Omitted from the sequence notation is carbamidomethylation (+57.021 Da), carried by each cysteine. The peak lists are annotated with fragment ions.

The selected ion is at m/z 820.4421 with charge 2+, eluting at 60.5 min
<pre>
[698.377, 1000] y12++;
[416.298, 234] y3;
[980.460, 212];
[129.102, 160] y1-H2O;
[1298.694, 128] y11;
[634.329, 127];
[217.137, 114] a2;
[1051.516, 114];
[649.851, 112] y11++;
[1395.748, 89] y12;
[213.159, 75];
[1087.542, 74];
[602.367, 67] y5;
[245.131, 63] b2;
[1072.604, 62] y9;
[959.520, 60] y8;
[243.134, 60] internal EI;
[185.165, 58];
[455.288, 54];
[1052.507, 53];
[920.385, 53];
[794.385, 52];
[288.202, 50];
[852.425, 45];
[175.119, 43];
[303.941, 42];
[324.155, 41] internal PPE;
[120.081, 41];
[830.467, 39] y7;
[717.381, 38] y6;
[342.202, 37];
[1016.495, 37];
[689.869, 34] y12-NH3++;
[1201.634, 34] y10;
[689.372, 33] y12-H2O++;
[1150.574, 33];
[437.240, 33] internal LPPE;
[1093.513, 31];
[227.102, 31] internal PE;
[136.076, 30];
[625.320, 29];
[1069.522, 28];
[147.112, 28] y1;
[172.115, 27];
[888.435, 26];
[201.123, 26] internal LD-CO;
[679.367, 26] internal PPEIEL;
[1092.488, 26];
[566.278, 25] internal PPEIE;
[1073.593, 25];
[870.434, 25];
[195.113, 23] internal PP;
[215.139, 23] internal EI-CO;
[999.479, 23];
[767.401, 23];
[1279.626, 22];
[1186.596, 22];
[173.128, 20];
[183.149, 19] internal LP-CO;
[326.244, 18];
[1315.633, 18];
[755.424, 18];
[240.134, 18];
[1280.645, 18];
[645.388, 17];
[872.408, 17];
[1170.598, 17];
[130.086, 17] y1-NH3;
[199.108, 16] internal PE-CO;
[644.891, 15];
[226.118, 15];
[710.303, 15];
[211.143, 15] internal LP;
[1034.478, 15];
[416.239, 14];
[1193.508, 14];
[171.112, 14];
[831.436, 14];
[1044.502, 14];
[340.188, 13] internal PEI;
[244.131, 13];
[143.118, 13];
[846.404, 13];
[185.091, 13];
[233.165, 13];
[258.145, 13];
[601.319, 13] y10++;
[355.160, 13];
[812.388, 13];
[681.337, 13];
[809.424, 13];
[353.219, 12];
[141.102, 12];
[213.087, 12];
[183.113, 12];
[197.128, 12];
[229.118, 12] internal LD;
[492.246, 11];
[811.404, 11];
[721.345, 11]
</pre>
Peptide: MLPPEIELDADLRK (confidence 99%)
Chemical formula: C72H122N18O23S | Calculated mass: 1638.8651 Da | Precursor error: +2.8 ppm | Share of listed intensity explained: 57% | Bonds covered: 10 of 13 | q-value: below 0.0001 | Residues the ladder does not order: M1-L2, A10-D11, L12-R13

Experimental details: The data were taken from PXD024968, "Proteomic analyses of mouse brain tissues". Species: Mus musculus. Proteins were proteolysed with trypsin. The spectra come from Q Exactive HF, and fragmentation was by HCD.